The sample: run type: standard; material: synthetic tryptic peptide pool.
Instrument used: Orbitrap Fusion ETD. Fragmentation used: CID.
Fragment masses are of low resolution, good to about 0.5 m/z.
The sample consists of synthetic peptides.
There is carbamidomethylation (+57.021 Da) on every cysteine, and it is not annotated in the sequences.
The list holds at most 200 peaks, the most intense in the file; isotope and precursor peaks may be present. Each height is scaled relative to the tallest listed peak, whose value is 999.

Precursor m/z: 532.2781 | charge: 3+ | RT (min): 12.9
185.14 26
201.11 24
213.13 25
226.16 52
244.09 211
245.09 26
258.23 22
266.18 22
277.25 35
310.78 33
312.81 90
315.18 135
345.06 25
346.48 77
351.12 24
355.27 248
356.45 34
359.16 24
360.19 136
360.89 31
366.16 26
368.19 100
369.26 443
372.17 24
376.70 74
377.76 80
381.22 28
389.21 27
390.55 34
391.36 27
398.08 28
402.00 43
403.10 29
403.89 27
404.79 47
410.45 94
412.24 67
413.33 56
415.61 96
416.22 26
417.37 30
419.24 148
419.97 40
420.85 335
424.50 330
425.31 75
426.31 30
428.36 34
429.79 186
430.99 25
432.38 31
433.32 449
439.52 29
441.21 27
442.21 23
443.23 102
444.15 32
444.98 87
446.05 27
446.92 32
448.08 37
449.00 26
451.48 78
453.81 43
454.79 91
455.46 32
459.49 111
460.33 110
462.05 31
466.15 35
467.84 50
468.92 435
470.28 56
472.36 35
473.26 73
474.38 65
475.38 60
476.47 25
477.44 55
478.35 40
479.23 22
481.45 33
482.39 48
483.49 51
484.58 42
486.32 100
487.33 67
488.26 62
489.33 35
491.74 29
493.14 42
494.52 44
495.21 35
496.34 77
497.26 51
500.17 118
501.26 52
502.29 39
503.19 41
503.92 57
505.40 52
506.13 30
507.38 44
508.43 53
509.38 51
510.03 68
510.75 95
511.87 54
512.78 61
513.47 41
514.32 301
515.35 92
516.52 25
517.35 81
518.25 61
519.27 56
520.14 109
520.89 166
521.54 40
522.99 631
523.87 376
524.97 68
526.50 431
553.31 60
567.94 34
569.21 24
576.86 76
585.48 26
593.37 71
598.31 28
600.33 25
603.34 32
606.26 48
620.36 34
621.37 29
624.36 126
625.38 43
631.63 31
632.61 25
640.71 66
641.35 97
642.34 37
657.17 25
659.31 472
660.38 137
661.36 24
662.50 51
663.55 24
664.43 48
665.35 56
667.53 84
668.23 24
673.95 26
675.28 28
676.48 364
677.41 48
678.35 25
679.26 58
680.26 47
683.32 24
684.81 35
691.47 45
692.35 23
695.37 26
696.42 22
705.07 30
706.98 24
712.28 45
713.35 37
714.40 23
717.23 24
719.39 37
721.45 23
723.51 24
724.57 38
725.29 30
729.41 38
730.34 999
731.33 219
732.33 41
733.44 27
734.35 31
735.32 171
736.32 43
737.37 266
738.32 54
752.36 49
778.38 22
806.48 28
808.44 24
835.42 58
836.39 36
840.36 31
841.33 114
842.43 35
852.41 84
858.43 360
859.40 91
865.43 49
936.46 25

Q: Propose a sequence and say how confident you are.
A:
  HKTGEALQAESQAPK - secure

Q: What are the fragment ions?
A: 244.09 (y2), 315.18 (y3), 443.23 (y4), 659.31 (y6), 730.34 (y7), 858.43 (y8), 429.79 (y8++), 486.32 (y9++), 266.18 (b2), 624.36 (b6), 737.37 (b7), 369.26 (b7++), 865.43 (b8), 433.32 (b8++), 936.46 (b9), 468.92 (b9++), 676.48 (b13++), 360.19 (b7-H2O++), 667.53 (b13-H2O++), 312.81 (b6++ or b9+++), 526.50 (p-H2O+++), 444.15 (y4 M+1), 625.38 (b6 M+1), 660.38 (y6 M+1), 731.33 (y7 M+1), 738.32 (b7 M+1), 859.40 (y8 M+1)

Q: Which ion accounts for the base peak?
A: m/z 730.34 is assigned as y7, that is, the last 7 residues (AESQAPK), charge 1+.